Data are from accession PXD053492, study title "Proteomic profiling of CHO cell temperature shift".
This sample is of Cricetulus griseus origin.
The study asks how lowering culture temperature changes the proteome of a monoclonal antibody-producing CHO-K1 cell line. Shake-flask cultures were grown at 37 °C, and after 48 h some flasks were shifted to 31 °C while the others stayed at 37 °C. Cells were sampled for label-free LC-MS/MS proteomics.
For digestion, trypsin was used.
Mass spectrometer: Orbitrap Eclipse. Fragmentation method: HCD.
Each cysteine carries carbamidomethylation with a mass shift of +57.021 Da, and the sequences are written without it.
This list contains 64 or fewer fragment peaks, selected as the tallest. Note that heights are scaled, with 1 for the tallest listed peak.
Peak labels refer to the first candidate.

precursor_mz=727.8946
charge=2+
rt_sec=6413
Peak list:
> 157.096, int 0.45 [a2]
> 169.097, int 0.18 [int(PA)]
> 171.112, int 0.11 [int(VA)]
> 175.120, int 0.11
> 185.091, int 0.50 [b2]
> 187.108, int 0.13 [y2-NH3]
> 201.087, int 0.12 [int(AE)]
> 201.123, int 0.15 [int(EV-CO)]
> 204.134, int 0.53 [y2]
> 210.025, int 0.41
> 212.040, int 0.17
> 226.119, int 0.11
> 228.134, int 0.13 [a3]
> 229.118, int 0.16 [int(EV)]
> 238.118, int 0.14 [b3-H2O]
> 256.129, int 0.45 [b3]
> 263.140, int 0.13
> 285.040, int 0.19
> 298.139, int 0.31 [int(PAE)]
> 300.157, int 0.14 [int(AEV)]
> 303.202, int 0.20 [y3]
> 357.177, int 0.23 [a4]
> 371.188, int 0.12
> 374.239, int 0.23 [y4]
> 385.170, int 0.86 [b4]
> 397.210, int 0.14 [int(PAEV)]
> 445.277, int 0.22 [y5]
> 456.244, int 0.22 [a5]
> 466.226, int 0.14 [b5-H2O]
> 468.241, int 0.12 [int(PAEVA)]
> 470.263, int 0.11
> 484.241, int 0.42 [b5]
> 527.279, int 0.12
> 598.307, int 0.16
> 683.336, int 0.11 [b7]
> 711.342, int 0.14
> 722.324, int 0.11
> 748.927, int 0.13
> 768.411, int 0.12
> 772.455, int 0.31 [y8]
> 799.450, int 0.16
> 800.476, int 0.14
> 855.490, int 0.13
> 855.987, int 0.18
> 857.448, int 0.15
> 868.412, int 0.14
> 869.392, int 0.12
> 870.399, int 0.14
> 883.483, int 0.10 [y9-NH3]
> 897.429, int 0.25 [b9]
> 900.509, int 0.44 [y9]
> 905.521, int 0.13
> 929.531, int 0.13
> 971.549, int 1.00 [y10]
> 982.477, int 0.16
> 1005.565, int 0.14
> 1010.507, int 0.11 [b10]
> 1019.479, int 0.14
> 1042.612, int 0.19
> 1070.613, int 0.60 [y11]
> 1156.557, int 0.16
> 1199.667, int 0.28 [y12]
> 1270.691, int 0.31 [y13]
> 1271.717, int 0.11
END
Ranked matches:
1. SPAEVAQDVLAAVGK 99%
PTMs: none
Elemental formula: C63H107N17O22
Monoisotopic mass: 1453.7777 Da
Bond coverage: 11 of 14
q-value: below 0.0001
Neutral mass: 1453.775 Da
Order not shown by the fragments: S1-P2, D8-V9, G14-K15